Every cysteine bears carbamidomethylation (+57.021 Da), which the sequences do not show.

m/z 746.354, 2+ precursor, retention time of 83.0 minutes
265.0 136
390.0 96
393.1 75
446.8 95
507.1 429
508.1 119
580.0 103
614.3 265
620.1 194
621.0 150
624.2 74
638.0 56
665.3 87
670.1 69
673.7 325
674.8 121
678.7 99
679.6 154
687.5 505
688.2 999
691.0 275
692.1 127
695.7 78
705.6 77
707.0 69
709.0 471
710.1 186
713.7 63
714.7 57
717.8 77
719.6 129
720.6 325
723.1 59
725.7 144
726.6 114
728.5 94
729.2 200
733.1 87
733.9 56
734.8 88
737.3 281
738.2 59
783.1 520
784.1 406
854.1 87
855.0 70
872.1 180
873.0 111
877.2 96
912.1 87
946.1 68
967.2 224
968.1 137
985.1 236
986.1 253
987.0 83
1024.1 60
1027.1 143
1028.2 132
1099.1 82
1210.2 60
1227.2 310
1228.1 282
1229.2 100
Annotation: 393.1 -> y3 | 507.1 -> y4 | 620.1 -> y5 | 783.1 -> y6 | 912.1 -> y7 | 1027.1 -> y8 | 580.0 -> b5 | 709.0 -> b6 | 872.1 -> b7 | 985.1 -> b8 | 1099.1 -> b9 | 446.8 -> b4-H2O | 691.0 -> b6-H2O | 854.1 -> b7-H2O | 967.2 -> b8-H2O | 265.0 -> y2 or b2 | 1227.2 -> y10 or b10 | 737.3 -> prec-H2O++ | 508.1 -> y4 isotope | 692.1 -> b6-H2O isotope | 710.1 -> b6 isotope | 873.0 -> b7 isotope | 968.1 -> b8-H2O isotope
Assignment: YTTVDEYLNQFV
Confidence in the match: confident, 99%
Modifications: none; Calculated monoisotopic mass: 1490.6929 Da; Explained intensity: 42%; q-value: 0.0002; Precursor neutral mass: 1490.693 Da

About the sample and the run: Proteins were subjected to digestion with trypsin. Fragmentation method: CID. The fragment scans are low resolution (about ±0.5 m/z).